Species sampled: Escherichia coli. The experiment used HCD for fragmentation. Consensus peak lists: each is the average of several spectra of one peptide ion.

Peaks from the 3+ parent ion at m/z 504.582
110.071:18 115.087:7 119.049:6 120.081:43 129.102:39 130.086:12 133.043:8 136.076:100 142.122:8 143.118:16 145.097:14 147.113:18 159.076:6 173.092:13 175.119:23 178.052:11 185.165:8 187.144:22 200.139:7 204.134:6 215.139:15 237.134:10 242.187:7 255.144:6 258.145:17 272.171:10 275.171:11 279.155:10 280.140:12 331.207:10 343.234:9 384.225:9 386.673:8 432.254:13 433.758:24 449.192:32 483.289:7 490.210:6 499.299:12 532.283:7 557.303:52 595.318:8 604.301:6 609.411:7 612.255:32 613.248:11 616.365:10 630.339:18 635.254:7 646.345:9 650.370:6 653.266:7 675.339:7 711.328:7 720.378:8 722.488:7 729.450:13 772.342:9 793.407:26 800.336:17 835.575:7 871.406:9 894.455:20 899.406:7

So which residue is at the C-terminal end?
Arginine, symbol R.

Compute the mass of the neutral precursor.
Using (m/z − 1.00728) × 3, the mass is 1510.724 Da.

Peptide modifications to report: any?
Yes, list carbamidomethylation on C6.

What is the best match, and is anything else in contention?
TGVVFC[Carbamidomethyl]QYPEGVR
Est. probability: 0.99

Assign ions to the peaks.
imm(Y): 136.076
y5: 557.303
imm(F): 120.081
y1: 175.119
b3: 258.145
y3: 331.207
y5^2: 279.155
imm(C(cam)): 133.043
b2: 159.076

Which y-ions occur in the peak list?
y1, y3 and y5.

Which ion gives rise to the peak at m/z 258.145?
At m/z 258.145: b3, corresponding to the first 3 residues (TGV), charge 1+.

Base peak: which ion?
It is imm(Y) at m/z 136.076: the immonium ion of tyrosine.